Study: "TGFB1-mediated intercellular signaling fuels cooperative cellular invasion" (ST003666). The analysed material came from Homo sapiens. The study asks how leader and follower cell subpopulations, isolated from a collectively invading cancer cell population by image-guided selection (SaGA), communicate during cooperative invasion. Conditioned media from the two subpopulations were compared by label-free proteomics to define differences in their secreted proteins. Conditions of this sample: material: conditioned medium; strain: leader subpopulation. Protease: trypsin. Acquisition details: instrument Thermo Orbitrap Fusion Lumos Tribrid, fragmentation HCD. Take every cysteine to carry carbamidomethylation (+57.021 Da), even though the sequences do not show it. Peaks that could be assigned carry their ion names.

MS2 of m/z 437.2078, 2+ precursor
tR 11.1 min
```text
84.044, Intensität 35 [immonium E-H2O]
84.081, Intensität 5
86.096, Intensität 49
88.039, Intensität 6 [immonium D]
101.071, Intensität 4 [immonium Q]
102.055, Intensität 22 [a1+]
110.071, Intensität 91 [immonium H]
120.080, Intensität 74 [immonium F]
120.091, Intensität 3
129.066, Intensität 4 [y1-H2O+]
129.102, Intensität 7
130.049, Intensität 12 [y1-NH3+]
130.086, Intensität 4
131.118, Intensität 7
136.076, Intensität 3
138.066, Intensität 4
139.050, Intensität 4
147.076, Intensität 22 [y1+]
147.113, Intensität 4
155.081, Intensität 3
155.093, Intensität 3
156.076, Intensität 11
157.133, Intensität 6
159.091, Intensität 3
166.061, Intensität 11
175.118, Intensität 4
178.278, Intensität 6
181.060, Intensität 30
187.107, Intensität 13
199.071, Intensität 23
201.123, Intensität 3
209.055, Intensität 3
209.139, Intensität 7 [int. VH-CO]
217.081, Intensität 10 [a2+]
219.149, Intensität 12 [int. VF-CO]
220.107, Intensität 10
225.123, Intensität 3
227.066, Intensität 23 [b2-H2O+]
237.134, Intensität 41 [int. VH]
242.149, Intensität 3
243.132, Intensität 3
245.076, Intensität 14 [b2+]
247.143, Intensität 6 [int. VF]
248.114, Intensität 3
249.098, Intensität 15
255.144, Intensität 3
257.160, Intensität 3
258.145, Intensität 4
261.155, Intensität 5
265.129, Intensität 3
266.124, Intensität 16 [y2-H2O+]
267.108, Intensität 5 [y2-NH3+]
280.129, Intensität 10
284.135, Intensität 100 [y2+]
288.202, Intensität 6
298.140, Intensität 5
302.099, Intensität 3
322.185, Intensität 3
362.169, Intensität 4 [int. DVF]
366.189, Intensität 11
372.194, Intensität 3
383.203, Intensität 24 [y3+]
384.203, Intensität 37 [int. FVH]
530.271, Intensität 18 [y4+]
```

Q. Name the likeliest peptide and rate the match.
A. EDVFVHQ (prob. 95%)

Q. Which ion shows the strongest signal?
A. Identity of m/z 284.135: y2+ - the last 2 residues (HQ), charge 1+.

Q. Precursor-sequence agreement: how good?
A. With a calculated m/z of 437.2087, the error comes to -2.0 ppm.